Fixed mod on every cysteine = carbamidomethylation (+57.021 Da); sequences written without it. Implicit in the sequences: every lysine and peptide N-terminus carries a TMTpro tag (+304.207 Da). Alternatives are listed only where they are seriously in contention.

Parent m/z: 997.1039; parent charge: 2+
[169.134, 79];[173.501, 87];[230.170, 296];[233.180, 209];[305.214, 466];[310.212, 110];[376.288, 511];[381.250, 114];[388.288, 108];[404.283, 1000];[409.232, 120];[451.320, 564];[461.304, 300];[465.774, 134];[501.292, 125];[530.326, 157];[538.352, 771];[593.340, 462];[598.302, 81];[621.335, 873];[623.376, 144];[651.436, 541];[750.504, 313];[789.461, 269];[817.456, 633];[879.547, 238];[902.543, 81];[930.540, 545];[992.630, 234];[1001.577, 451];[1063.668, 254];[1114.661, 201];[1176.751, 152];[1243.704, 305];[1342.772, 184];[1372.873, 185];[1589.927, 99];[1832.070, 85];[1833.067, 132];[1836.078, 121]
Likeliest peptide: VGCPVLALEVLSK (almost certain)
Molecular formula: C78[13C]14H159N17[15N]4O24S; Error: -0.3 ppm; Matched intensity: 85%; Bond coverage: 11 of 12; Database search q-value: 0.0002; Species: Rattus norvegicus; Neutral mass: 1992.193 Da
Annotated peaks: 305.214 = whole tag | 310.212 = internal PVL | 376.288 = a(1) | 381.250 = internal PVLA | 404.283 = b(1) | 451.320 = y(1) | 461.304 = b(2) | 538.352 = y(2) | 593.340 = a(3) | 621.335 = b(3) | 623.376 = internal PVLALE | 651.436 = y(3) | 750.504 = y(4) | 789.461 = a(5) | 817.456 = b(5) | 879.547 = y(5) | 902.543 = a(6) | 930.540 = b(6) | 992.630 = y(6) | 1001.577 = b(7) | 1063.668 = y(7) | 1114.661 = b(8) | 1176.751 = y(8) | 1243.704 = b(9) | 1342.772 = b(10) | 1372.873 = y(10) | 1589.927 = y(12)

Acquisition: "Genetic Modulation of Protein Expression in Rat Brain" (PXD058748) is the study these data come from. Sample source (organism): Rattus norvegicus. The sample: material: whole brain. Peptides were produced with trypsin as the protease. For these measurements the instrument was Orbitrap Fusion and fragmentation was done by HCD.